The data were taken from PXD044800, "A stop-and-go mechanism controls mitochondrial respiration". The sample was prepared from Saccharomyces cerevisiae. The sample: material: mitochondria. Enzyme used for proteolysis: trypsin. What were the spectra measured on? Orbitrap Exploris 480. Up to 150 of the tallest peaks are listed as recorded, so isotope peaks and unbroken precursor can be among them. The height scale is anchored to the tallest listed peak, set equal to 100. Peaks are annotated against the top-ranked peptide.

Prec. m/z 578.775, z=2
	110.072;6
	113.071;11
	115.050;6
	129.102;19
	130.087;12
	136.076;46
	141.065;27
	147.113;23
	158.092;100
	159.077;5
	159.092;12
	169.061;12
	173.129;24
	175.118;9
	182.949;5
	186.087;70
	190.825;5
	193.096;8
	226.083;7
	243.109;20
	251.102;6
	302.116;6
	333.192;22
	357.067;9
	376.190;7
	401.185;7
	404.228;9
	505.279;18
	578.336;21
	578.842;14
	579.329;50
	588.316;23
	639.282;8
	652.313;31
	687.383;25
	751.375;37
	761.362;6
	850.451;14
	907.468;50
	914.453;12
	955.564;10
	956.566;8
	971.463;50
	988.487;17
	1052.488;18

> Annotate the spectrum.
y1+	147.113
y2+	333.192
y3+	404.228
y4+	505.279
y5+	652.313
y6+	751.375
y6++	376.190
y7+	914.453
y8+	971.463
b2+	186.087
b3+	243.109
y1-H2O+	129.102
y1-NH3+	130.087
y5-CH4SO+	588.316
y6-CH4SO+	687.383
y7-CH4SO+	850.451
y8-CH4SO+	907.468
b2-NH3+	169.061
b3-NH3+	226.083
a2+	158.092
imm Y	136.076
imm W	159.092

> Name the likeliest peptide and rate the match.
NAGYVM[Oxidation]TAWK
How sure: 0.99
Close rivals: nothing close